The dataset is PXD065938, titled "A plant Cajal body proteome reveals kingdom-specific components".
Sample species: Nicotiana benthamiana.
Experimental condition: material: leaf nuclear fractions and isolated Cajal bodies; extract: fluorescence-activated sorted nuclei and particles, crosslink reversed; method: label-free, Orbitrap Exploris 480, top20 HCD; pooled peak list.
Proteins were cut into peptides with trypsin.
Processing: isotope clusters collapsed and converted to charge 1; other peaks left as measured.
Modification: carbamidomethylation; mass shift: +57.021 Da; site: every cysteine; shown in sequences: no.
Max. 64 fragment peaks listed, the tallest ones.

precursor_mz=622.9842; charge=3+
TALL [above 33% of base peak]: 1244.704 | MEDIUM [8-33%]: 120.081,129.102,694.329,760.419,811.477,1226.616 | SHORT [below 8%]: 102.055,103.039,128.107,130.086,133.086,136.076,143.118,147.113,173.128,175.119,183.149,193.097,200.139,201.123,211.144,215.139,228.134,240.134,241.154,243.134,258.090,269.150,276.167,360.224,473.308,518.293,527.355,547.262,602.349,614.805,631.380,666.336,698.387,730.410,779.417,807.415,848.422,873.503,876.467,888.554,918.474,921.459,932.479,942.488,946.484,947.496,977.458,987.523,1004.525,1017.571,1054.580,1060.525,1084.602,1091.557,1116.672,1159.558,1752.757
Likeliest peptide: FRDQFLNSEQELAAAK - confident, 99%
Molecular formula: C82H127N23O27
Theoretical neutral mass: 1865.9272 Da
Precursor mass error: +1.9 ppm
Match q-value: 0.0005
Precursor neutral mass: 1865.931 Da
Assigned peaks: 102.055 [immonium E], 120.081 [immonium F], 129.102 [y1-H2O], 130.086 [y1-NH3], 147.113 [y1], 200.139 [y2-H2O], 201.123 [y2-NH3], 360.224 [y4], 473.308 [y5], 547.262 [b4], 602.349 [y6], 666.336 [a5], 694.329 [b5], 730.410 [y7], 779.417 [a6], 807.415 [b6], 921.459 [b7], 946.484 [y9], 1060.525 [y10]